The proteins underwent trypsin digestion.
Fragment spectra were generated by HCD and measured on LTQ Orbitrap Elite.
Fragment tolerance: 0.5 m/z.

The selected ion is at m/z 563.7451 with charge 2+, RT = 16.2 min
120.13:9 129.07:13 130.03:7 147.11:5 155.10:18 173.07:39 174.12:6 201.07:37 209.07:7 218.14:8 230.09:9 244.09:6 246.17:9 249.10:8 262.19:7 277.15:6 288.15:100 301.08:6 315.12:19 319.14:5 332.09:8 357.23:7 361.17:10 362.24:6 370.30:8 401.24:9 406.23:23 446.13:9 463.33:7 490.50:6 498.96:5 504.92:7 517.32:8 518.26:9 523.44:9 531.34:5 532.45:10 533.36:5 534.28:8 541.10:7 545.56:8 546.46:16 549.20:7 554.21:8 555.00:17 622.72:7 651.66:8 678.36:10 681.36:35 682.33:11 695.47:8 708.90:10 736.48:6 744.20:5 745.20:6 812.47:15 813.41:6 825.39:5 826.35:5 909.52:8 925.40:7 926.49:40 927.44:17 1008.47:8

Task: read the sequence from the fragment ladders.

For the precursor at m/z 563.7451 in charge state 2+, the neutral mass is 1125.476 Da.

Starting from water plus a proton (19.018), the y series reads from the C-terminus:
y1 147.11: +128.09 = K/Q
y2 262.19: +115.08 = D
y3 319.14: +56.95 = G
y4 406.23: +87.09 = S
y5 534.28: +128.05 = K/Q
y6 681.36: +147.08 = F
y7 812.47: +131.11 = M
y8 926.49: +114.02 = N
MH+ - last y ion: 199.99 = possibly A + E, or C + P, or L/I + S, or T + V

Reading the b ions from the N-terminus, with a proton (1.007) as the start:
b2 201.07: +200.06 = possibly A + E, or C + P, or L/I + S, or T + V
b3 315.12: +114.05 = N
b4 446.13: +131.01 = M

Result: <200.06>NMF(K/Q)SGD(K/Q), incomplete where a mass is shown.

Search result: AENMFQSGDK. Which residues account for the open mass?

AE accounts for the 200.06 gap (calc. 200.080).
Peptide mass: 1125.476 Da (calculated).

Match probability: 99%
What each peak is:
| m/z | ion |
|---|---|
| 120.13 | imm(F) |
| 129.07 | y1-H2O |
| 147.11 | y1 |
| 173.07 | a2 |
| 201.07 | b2 |
| 244.09 | y2-H2O |
| 262.19 | y2 |
| 315.12 | b3 |
| 319.14 | y3 |
| 406.23 | y4 |
| 446.13 | b4 |
| 517.32 | y5-NH3 |
| 534.28 | y5 |
| 555.00 | p-H2O²⁺ |
| 681.36 | y6 |
| 682.33 | y6 iso1 |
| 812.47 | y7 |
| 813.41 | y7 iso1 |
| 926.49 | y8 |
| 927.44 | y8 iso1 |